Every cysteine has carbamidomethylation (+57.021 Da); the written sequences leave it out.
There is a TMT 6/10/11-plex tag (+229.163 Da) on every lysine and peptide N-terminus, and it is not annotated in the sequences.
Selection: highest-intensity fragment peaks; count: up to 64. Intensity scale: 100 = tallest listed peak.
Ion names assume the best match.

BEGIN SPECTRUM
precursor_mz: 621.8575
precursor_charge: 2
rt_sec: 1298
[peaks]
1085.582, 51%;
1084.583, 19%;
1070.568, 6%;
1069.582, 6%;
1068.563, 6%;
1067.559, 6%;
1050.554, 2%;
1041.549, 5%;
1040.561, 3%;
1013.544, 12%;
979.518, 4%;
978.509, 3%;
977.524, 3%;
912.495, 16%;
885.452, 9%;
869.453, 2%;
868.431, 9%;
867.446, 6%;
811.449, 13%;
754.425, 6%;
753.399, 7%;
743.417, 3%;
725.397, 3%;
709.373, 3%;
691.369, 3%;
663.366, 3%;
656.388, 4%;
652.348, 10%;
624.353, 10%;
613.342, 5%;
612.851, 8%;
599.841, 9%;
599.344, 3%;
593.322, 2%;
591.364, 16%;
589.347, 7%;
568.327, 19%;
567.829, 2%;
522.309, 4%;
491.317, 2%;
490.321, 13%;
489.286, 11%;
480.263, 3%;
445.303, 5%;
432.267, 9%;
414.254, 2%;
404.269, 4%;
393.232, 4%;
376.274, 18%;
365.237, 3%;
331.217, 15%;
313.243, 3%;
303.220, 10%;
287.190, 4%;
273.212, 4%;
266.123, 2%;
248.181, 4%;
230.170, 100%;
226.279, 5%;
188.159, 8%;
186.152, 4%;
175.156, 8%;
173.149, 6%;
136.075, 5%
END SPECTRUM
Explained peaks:
136.075,imm. Y
230.170,whole tag
303.220,a1
331.217,b1
376.274,y1
404.269,a2
414.254,b2-H2O
432.267,b2
489.286,b3
490.321,y2
591.364,y3
612.851,p-H2O(2+)
613.342,p-NH3(2+)
624.353,a4
652.348,b4
725.397,a5
753.399,b5
754.425,y4
811.449,y5
867.446,b6
912.495,y6
Shortlist:
  TTGYTNK, probability 99%
Modifications: only the fixed ones; Theoretical neutral mass: 1241.7021 Da; Explained intensity: 51%; Backbone bonds with an ion: 6 of 6; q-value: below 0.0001; Taxon: Homo sapiens; Neutral mass: 1241.700 Da

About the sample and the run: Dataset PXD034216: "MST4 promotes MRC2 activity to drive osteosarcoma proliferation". Origin (species): Homo sapiens. Digest: trypsin. Instrument and fragmentation method: Orbitrap Fusion, HCD.